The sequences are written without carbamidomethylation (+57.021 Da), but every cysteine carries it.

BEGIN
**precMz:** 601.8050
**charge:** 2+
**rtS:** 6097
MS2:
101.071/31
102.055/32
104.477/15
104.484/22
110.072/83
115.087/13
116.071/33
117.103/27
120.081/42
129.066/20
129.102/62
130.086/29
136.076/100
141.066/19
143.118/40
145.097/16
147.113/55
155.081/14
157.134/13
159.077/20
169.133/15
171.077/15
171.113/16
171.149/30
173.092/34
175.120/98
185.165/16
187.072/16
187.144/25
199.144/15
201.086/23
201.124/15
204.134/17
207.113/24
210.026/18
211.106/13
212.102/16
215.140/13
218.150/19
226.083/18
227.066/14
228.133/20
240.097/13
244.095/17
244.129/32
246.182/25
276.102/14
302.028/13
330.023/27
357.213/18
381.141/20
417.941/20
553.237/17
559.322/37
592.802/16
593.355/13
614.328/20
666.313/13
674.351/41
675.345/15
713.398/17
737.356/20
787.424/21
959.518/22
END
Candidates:
* QDATLDAAIER (99%)
Theoretical neutral mass: 1201.5939 Da
Precursor mass error: +1.3 ppm
Share of listed intensity explained: 20%
Cleavages seen: 4 of 10
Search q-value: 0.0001
Protein match: Methionine aminotransferase (L490_4845, A0ABR4RG35)
Measured neutral mass: 1201.595 Da
Matched peaks: 175.120 y1; 559.322 y5; 674.351 y6; 959.518 y9; 244.095 b2; 226.083 b2-18; 227.066 b2-17; 101.071 a1; 592.802 p-18^2; 102.055 imm(E)

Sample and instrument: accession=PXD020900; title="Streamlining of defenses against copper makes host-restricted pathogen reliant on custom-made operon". Sample origin: Bordetella bronchiseptica. The sample: material: cells; medium: Stainer-Scholte medium. Cleaved with trypsin. For these measurements the instrument was Q Exactive.